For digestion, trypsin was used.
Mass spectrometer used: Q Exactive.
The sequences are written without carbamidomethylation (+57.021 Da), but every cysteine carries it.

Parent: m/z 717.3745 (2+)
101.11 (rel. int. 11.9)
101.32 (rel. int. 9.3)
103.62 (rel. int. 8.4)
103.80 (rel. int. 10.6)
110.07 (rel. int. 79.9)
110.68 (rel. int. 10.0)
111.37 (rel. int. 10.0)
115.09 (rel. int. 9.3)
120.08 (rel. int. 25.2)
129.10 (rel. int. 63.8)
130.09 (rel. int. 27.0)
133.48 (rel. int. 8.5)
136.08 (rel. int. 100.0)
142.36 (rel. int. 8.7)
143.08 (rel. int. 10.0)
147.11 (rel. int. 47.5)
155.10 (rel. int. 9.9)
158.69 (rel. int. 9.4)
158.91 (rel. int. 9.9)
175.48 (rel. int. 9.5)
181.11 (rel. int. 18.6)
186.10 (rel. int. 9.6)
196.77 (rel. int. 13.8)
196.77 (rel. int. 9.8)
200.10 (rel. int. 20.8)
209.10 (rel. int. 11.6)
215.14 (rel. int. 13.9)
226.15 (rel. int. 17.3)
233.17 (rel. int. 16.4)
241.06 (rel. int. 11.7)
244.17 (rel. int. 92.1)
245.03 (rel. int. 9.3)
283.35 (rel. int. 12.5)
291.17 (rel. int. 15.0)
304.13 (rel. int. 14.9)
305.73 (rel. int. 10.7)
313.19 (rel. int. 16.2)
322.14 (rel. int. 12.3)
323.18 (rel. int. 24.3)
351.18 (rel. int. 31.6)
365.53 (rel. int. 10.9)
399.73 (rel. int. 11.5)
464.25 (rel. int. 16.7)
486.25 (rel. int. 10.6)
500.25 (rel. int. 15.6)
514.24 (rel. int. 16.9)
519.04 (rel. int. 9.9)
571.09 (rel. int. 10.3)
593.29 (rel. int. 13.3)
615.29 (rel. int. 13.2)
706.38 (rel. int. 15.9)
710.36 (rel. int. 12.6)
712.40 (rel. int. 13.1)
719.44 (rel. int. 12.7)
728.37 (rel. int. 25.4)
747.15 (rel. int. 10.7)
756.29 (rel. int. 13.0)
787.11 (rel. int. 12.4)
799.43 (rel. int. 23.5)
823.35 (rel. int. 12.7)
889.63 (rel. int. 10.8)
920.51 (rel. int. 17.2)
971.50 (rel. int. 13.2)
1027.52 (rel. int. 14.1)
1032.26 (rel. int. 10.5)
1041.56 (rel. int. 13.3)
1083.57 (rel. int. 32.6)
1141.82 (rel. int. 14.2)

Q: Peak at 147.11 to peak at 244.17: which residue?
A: They sit 97.06 apart, and that matches proline (P) (residue mass 97.05).

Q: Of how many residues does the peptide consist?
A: 13 residues long.

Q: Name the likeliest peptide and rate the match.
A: AAAHYTLIEGYPK - 0.99

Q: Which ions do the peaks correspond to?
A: 101.11 imm(K), 110.07 imm(H), 115.09 a2, 129.10 y1-H2O, 130.09 y1-NH3, 136.08 imm(Y), 143.08 b2, 147.11 y1, 181.11 int AH-CO, 209.10 int AH, 215.14 int TL, 226.15 y2-H2O, 244.17 y2, 323.18 a4, 351.18 b4, 464.25 y4, 486.25 a5, 514.24 b5, 593.29 y5, 615.29 b6, 706.38 y6, 710.36 b7-H2O, 728.37 b7, 920.51 y8, 1027.52 b10, 1083.57 y9

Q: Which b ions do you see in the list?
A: b2, b4, b5, b6, b7 and b10.

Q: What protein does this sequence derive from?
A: Hemopexin (hpxb, A0A8C4HWD1), residues 334 to 346; number of other genes with the same peptide: 1.